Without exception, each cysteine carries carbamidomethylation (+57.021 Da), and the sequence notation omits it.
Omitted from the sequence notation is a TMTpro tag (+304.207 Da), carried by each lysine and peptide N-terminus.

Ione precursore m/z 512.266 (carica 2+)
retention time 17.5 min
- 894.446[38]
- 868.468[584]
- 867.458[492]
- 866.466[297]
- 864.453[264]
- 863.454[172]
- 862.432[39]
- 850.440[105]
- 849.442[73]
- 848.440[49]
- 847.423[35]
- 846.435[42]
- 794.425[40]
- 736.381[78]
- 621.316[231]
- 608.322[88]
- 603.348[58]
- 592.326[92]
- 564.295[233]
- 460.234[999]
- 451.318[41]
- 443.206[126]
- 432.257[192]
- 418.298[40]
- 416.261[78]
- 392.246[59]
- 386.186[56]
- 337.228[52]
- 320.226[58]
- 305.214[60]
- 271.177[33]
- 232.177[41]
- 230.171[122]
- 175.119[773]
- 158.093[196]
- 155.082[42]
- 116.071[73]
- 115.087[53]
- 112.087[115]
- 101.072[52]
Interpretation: SGDGPMR (95%)
Modified residues: only the fixed ones
Elemental formula: C35[13C]7H71N11[15N]2O14S
Monoisotopic mass: 1022.5140 Da
Intensity explained: 46%
Measured neutral mass: 1022.517 Da
Residues the ladder does not order: G2-D3, P5-M6
Ions assigned: 112.09 [imm. R-17], 155.08 [internal-GP], 158.09 [y1-17], 175.12 [y1], 305.21 [whole tag], 386.19 [y3-17], 392.25 [b1], 443.21 [y4-17], 460.23 [y4], 564.30 [b3], 621.32 [b4]

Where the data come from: Origin (species): Arabidopsis thaliana. Experimental condition: material: seedlings; medium: MS solid medium. Cleavage enzyme: trypsin. Mass spectrometer: Q Exactive HF. Fragmentation method: HCD.